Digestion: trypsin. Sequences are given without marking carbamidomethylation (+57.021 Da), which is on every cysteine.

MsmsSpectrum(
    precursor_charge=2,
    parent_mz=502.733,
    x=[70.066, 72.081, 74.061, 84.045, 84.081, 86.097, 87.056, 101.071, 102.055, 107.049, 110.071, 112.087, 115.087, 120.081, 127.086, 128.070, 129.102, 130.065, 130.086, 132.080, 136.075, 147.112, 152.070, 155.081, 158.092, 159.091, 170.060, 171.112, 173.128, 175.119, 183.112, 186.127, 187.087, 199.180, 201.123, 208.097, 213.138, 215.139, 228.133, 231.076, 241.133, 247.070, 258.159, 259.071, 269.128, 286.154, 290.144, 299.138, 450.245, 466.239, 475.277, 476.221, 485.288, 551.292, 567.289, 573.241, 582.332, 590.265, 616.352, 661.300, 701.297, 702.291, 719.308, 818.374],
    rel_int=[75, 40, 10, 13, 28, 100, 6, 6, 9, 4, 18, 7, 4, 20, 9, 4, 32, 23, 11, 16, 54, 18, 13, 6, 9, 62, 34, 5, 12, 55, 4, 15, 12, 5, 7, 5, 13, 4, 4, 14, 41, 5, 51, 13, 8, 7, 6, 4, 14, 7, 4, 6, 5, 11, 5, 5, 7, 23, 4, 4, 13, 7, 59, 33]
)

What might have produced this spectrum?
WVENWDR - 0.99

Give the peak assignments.
159.09 (imm W), 719.31 (y5), 175.12 (y1), 258.16 (a2), 72.08 (imm V), 818.37 (y6), 590.27 (y4), 84.05 (imm E-H2O), 701.30 (y5-H2O), 102.06 (imm E), 158.09 (y1-NH3), 286.15 (b2), 112.09 (imm R-NH3), 87.06 (imm N), 290.14 (y2), 476.22 (y3), 573.24 (y4-NH3)

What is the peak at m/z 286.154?
Peak at m/z 286.154, assigned b2: the first 2 residues (WV), charge 1+.

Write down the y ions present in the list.
y1, y2, y3, y4, y5 and y6.